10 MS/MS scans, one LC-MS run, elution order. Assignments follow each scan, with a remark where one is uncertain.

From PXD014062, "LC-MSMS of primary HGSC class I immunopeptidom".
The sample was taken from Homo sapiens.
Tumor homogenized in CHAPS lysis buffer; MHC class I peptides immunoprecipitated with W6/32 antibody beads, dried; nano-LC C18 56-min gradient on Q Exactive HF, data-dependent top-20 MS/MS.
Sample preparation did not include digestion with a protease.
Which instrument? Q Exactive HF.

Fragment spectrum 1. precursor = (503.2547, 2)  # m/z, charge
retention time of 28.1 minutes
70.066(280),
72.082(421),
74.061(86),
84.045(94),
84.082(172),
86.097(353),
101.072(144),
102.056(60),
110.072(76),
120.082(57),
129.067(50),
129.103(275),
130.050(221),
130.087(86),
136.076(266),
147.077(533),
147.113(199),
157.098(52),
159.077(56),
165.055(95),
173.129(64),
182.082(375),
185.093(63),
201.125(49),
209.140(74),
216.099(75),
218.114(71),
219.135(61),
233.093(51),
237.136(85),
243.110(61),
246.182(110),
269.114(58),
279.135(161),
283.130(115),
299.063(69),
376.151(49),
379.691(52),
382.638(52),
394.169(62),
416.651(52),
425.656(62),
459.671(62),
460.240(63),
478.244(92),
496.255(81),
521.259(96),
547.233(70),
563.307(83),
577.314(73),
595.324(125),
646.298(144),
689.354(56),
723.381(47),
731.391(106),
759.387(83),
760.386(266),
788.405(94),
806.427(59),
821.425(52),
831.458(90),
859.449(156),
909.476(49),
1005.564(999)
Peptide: KMVGDVTGAQ
Match probability: 60%
Other candidates: another sequence or form - 40%
Peak annotations: 147.08 -> y1; 72.08 -> V immonium; 130.05 -> y1-NH3; 84.08 -> K-NH3 immonium; 859.45 -> b9; 101.07 -> Q immonium; 788.41 -> b8; 84.05 -> Q-NH3 immonium; 74.06 -> T immonium; 218.11 -> y2; 129.07 -> y1-H2O

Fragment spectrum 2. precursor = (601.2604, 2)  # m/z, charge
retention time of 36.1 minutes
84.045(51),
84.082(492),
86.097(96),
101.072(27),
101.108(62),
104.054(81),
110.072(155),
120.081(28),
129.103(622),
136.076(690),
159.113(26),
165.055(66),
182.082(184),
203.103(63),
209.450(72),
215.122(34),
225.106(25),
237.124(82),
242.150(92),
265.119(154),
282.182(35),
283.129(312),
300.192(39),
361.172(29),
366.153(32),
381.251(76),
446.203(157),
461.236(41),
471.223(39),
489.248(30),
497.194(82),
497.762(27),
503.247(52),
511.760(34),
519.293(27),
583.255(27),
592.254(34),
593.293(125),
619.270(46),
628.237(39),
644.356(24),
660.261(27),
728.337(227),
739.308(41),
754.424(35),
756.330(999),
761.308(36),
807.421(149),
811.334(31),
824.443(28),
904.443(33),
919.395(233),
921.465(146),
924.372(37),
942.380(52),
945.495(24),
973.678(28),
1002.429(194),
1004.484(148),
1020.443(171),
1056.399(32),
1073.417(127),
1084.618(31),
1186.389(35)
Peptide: KMMNGGHYTY
Match probability: 99%
From protein: Parkinson disease protein 7 (PARK7, Q99497); Protein's organism: Homo sapiens
Peak annotations: 756.33 -> b7; 136.08 -> Y immonium; 84.08 -> K-NH3 immonium; 283.13 -> y2; 919.40 -> b8; 728.34 -> a7; 1002.43 -> b9-H2O; 182.08 -> y1; 1020.44 -> b9; 110.07 -> H immonium; 265.12 -> y2-H2O; 1073.42 -> y9; 104.05 -> M immonium; 101.11 -> a1; 942.38 -> y8; 619.27 -> b6; 739.31 -> b7-NH3; 924.37 -> y8-H2O; 592.25 -> p-H2O++; 366.15 -> int(NGGH); 1056.40 -> y9-NH3; 811.33 -> y7; 583.26 -> y4

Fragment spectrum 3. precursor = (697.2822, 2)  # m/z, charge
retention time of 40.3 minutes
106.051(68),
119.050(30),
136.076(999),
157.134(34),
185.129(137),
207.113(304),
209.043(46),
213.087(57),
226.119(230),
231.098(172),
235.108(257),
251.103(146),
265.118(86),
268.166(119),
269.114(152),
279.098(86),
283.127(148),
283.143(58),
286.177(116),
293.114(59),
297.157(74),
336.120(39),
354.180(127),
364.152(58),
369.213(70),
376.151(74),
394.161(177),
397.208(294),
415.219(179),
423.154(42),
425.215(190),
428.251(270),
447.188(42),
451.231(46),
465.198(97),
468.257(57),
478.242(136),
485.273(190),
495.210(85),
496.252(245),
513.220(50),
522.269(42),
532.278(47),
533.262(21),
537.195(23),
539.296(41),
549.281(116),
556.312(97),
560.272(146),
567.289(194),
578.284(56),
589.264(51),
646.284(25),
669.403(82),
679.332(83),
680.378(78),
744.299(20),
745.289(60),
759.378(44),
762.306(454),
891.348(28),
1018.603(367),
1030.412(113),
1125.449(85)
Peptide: AYEPQGGSGYDYS
Match probability: 99%
From protein: Heterogeneous nuclear ribonucleoprotein K (HNRNPK, P61978); Protein's organism: Homo sapiens
Peak annotations: 136.08 -> Y immonium; 207.11 -> a2; 235.11 -> b2; 269.11 -> y2; 251.10 -> y2-H2O; 1030.41 -> y10; 1125.45 -> b11; 106.05 -> y1; 283.14 -> int(PQG); 364.15 -> b3; 589.26 -> b5; 423.15 -> int(SGYD); 336.12 -> int(GYD); 646.28 -> b6

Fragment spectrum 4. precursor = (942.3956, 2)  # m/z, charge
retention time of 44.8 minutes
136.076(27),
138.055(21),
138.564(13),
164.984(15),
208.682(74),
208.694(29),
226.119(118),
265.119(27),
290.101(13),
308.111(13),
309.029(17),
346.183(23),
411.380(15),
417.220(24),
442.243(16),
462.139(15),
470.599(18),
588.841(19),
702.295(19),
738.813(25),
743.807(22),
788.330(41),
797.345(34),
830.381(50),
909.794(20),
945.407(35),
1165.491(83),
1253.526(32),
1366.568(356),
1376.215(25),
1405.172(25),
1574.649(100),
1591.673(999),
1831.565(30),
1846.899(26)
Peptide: YEPQGGSGYDYSYAGGRG
Match probability: 90%
From protein: Heterogeneous nuclear ribonucleoprotein K (HNRNPK, P61978); Protein's organism: Homo sapiens
Peak annotations: 1591.67 -> y16; 1366.57 -> y14; 226.12 -> int(PQ); 1574.65 -> y16-NH3; 1165.49 -> y11; 830.38 -> y8; 945.41 -> y9; 136.08 -> Y immonium; 265.12 -> a2; 738.81 -> y15-H2O++; 417.22 -> y5; 346.18 -> y4

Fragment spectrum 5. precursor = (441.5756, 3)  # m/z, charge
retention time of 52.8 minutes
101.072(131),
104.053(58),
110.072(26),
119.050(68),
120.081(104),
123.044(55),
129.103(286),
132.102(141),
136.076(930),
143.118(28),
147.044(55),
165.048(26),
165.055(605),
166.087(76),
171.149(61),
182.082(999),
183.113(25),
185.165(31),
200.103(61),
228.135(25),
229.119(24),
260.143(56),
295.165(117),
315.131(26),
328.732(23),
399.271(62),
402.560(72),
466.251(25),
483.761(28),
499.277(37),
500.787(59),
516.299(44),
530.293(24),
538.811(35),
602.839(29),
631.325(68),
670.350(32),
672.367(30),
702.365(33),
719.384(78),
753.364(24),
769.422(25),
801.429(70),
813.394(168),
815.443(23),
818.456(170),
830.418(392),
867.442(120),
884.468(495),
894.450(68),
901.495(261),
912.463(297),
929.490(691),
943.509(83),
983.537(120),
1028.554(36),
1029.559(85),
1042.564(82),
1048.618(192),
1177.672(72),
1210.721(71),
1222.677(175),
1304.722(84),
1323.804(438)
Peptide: KMKQDAQVVLY
Match probability: 99%
From protein: DNA-dependent protein kinase catalytic subunit (PRKDC, P78527); Protein's organism: Homo sapiens
Peak annotations: 182.08 -> y1; 136.08 -> Y immonium; 929.49 -> b8; 830.42 -> b7; 912.46 -> b8-NH3; 901.50 -> a8; 813.39 -> b7-NH3; 101.07 -> Q immonium; 295.17 -> y2; 631.33 -> b5; 200.10 -> int(AQ); 104.05 -> M immonium; 260.14 -> b2; 516.30 -> b4; 499.28 -> b4-NH3; 1028.55 -> b9; 702.37 -> b6; 315.13 -> int(QDA); 228.14 -> int(QV)

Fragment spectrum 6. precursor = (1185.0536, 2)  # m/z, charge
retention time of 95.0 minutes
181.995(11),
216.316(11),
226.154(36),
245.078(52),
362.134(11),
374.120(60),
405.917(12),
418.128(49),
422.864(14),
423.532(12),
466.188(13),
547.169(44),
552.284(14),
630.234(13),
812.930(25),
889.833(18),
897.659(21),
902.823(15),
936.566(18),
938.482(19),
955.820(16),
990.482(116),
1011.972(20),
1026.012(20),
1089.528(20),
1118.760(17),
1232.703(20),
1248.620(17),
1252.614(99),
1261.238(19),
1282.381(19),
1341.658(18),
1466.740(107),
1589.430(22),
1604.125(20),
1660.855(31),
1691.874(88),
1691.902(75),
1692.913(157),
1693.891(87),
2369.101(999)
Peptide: (ac)-MEDEMPKTLYVGNLSRDVTE
Match probability: 90%
From protein: Cytotoxic granule associated RNA binding protein TIA1 (TIA1, P31483); Protein's organism: Homo sapiens
Peak annotations: 2369.10 -> p; 990.48 -> y9; 1466.74 -> y13; 1252.61 -> y11; 1691.90 -> y15; 374.12 -> int(EDE); 418.13 -> b3; 547.17 -> b4; 1089.53 -> y19-H2O++

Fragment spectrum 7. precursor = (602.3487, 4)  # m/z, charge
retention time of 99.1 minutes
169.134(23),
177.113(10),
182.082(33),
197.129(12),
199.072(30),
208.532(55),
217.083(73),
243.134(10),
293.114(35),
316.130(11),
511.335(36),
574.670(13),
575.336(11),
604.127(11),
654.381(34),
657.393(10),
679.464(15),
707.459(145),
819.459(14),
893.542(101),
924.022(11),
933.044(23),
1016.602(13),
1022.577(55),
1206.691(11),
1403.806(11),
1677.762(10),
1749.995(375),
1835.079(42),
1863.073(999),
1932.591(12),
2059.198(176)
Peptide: LSEKAKPALEDLRQGLLPVLES
Match probability: 60%
Other candidates: another sequence or form - 40%
Peak annotations: 1863.07 -> b17; 1750.00 -> b16; 2059.20 -> b19; 217.08 -> y2-H2O; 1835.08 -> a17; 169.13 -> int(PV-CO); 197.13 -> int(PV); 243.13 -> int(LE); 657.39 -> b6
Apparently also in the isolation window: RLQLPVWEY [z=2] - 182.08 -> y1; 511.34 -> b4; 707.46 -> b6; 893.54 -> b7; 1022.58 -> b8

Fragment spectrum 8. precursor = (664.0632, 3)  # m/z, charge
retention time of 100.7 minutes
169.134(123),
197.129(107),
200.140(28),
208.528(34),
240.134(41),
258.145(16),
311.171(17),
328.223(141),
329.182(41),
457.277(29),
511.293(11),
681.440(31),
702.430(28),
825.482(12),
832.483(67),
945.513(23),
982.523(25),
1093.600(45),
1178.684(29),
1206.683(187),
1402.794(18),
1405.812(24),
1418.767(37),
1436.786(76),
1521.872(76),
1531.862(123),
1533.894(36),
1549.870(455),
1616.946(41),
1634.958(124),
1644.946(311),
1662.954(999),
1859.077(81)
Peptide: EKAKPALEDLRQGLLPVL
Match probability: 90%
From protein: Apolipoprotein A-I (APOA1, P02647); Protein's organism: Homo sapiens
Peak annotations: 1662.95 -> b15; 1549.87 -> b14; 1644.95 -> b15-H2O; 328.22 -> y3; 1634.96 -> a15; 169.13 -> int(PV-CO); 1531.86 -> b14-H2O; 197.13 -> int(PV); 1859.08 -> b17; 1436.79 -> b13; 1521.87 -> a14; 329.18 -> b3; 240.13 -> b2-H2O; 1418.77 -> b13-H2O; 1533.89 -> y14; 457.28 -> b4; 200.14 -> int(KA); 982.52 -> b9; 311.17 -> b3-H2O; 258.15 -> b2

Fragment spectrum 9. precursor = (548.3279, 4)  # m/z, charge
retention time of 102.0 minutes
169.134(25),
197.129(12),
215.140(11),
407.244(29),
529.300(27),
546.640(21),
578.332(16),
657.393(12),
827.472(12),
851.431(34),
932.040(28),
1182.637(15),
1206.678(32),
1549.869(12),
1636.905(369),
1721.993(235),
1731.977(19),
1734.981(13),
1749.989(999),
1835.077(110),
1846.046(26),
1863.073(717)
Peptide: LSEKAKPALEDLRQGLLPVL
Match probability: 90%
From protein: Apolipoprotein A-I (APOA1, P02647); Protein's organism: Homo sapiens
Peak annotations: 1749.99 -> b16; 1863.07 -> b17; 1636.91 -> b15; 1721.99 -> a16; 1835.08 -> a17; 932.04 -> b17++; 529.30 -> b5; 1846.05 -> b17-NH3; 169.13 -> int(PV-CO); 1731.98 -> b16-H2O; 1182.64 -> b11; 657.39 -> b6; 197.13 -> int(PV)

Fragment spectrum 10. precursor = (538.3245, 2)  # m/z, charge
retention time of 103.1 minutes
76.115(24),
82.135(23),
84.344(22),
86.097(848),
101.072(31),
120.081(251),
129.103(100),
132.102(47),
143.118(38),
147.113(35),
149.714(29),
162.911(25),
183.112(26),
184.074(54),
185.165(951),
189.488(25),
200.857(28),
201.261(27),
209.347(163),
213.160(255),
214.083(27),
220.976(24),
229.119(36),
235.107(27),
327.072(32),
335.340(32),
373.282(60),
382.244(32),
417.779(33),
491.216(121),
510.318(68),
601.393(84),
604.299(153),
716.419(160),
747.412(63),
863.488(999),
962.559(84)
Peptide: LVFDVELLK
Match probability: 99%
Peak annotations: 863.49 -> y7; 185.17 -> a2; 86.10 -> L/I immonium; 213.16 -> b2; 120.08 -> F immonium; 716.42 -> y6; 491.22 -> int(FDVE); 129.10 -> y1-H2O; 962.56 -> y8; 601.39 -> y5; 373.28 -> y3; 229.12 -> int(VE); 147.11 -> y1